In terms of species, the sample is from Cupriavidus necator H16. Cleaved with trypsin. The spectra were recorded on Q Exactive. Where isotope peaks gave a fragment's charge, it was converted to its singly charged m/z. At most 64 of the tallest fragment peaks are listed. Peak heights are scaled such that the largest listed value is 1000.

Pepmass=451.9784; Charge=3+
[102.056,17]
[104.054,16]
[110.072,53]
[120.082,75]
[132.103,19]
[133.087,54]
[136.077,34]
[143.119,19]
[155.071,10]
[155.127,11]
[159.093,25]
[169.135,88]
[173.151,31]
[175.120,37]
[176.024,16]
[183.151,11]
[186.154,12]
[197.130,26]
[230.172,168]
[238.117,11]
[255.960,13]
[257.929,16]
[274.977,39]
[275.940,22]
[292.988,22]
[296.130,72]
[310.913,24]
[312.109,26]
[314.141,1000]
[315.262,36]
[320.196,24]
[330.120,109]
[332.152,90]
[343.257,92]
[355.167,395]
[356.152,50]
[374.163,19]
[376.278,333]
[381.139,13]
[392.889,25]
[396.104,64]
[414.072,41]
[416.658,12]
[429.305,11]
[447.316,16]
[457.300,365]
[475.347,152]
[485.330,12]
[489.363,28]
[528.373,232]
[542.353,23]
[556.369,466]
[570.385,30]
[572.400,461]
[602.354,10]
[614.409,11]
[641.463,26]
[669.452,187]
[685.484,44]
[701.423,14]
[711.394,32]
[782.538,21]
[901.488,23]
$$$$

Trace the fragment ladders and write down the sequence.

Precursor m/z 451.9784 at 3+ works out to 1352.913 Da neutral mass.

y ions read from the C-terminal end; the starting point is water plus a proton (19.018):
y1 376.278: +357.260 = K(+229.16)
y2 475.347: +99.069 = V
y3 572.400: +97.053 = P
y4 685.484: +113.084 = L/I
MH+ exceeds the last y ion by 668.44, corresponding to an unresolved gap

The b series is read from the N-terminus and starts from a proton (1.007):
b1 343.257: +342.250 = L/I with the terminal +229.16
b2 457.300: +114.043 = N
b3 556.369: +99.069 = V
b4 669.452: +113.083 = L/I
b5 782.538: +113.086 = L/I
Subtracting water and the last b ion from MH+: 553.37 = an unresolved gap

The match is [TMT6plex]-INVILPVK[TMT6plex] (calculated mass 1352.916 Da). Telling L from I takes more than these masses.

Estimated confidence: very strong
Peaks accounted for:
  169.135 internal PV-28
  197.130 internal PV
  230.172 intact tag
  315.262 a1
  343.257 b1
  376.278 y1
  429.305 a2
  457.300 b2
  475.347 y2
  528.373 a3
  556.369 b3
  572.400 y3
  641.463 a4
  669.452 b4
  685.484 y4
  782.538 b5